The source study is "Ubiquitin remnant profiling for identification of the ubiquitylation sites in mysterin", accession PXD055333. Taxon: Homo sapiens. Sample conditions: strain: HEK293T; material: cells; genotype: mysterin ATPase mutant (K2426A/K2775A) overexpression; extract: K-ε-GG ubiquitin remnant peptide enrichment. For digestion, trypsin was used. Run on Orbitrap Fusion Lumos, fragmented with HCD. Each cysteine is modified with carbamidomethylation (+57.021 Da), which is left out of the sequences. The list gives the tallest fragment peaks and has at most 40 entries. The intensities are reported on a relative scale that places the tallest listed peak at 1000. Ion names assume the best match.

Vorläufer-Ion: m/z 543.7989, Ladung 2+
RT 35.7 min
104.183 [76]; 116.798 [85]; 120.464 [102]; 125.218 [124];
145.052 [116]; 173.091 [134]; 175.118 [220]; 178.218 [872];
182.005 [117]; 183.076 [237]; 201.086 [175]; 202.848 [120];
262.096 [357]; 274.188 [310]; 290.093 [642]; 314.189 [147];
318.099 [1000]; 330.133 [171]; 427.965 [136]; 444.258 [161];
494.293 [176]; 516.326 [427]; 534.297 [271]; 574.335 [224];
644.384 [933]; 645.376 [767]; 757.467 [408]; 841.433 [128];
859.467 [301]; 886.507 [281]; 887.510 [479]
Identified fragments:
- y1 +R, 175.118
- y2 +V, 274.188
- y3 +K[GG], 516.326
- y4 +Q, 644.384
- y5 +L, 757.467
- y6 +E, 886.507
- b2 +EA, 201.086
- b3 +E, 330.133
- b2-H2O, 183.076
- a2, 173.091
Match: EAELQK[GG]VR
Match probability: 99%
PTMs: a diglycine remnant of ubiquitin on K6
Calculated mass: 1085.5829 Da
Precursor error: +0.3 ppm
Intensity explained: 34%
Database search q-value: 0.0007
Protein: Eukaryotic translation initiation factor 3 subunit A (EIF3A, Q14152)